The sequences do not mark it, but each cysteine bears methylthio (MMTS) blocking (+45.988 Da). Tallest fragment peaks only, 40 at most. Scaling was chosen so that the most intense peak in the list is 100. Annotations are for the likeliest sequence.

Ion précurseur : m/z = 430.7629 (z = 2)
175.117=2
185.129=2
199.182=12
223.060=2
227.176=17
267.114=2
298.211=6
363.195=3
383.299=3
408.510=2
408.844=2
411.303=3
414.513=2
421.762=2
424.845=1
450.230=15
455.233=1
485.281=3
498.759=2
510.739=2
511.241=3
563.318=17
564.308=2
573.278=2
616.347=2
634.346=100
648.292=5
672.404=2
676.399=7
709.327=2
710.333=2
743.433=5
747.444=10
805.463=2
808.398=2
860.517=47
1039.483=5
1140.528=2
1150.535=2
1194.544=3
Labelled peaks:
m/z 634.35: y6
m/z 860.52: prec
m/z 563.32: y5
m/z 227.18: b2
m/z 450.23: y4
m/z 199.18: a2
m/z 747.44: y7
m/z 298.21: b3
m/z 411.30: b4
m/z 383.30: a4
m/z 363.20: y3
m/z 421.76: prec-H2O²⁺
m/z 185.13: internal LA
m/z 175.12: y1
m/z 616.35: y6-H2O
Suggested sequence: LLALSTSR
Estimated probability: 0.99
Calculated monoisotopic mass: 859.5127 Da
Matched intensity: 79%
Backbone bonds with an ion: 6 of 7
Measured neutral mass: 859.511 Da

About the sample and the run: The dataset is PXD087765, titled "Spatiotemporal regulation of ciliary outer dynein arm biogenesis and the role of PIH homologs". The sample originates from Trypanosoma brucei. Sample details: genotype: PIH1D1 RNAi knockdown. The proteins had been digested by trypsin. MS used: TripleTOF 5600.